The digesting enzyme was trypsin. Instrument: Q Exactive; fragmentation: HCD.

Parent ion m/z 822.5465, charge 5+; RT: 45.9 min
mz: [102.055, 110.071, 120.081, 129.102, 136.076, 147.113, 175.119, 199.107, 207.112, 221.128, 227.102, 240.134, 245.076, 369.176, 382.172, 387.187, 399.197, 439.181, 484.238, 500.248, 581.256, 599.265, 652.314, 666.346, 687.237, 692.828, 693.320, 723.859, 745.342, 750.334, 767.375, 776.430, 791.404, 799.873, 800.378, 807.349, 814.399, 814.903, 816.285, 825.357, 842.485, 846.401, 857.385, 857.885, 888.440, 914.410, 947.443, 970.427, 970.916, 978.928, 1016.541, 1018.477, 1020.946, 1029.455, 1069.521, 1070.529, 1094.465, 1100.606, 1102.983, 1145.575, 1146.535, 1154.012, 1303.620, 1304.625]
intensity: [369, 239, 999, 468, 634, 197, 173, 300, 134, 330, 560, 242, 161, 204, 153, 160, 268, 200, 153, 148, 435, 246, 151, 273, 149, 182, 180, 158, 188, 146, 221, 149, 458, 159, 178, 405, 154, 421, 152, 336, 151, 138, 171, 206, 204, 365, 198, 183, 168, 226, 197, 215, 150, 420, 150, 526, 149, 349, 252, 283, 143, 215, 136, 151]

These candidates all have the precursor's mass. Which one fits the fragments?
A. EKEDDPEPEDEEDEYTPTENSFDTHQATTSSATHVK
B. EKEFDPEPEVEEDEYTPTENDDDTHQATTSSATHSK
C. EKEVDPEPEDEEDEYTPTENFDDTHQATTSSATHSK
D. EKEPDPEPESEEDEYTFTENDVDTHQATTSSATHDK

D, EKEPDPEPESEEDEYTFTENDVDTHQATTSSATHDK. In terms of matched b and y ions, the counts are 2 for A, 2 for B, 3 for C and 20 for D.

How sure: 0.99
Annotated peaks: a1 (102.055) | immonium H (110.071) | immonium F (120.081) | y1-H2O (129.102) | immonium Y (136.076) | y1 (147.113) | int(EP-CO) (199.107) | int(EP) (227.102) | b2-H2O (240.134) | int(ED) (245.076) | b3-H2O (369.176) | y3-NH3 (382.172) | b3 (387.187) | y3 (399.197) | int(EPDP) (439.181) | b4 (484.238) | y4 (500.248) | b5-H2O (581.256) | b5 (599.265) | y13^2 (692.828) | y7 (745.342) | y14^2 (750.334) | y15^2 (799.873) | y15^2 13C (800.378) | b7-H2O (807.349) | b7 (825.357) | y8 (846.401) | y16^2 (857.385) | y16^2 13C (857.885) | y17^2 (914.410) | y9 (947.443) | y18-NH3^2 (970.427) | y18^2 (978.928) | y10 (1018.477) | y19-NH3^2 (1020.946) | y19^2 (1029.455) | y20-NH3^2 (1094.465) | y20^2 (1102.983) | y11 (1146.535)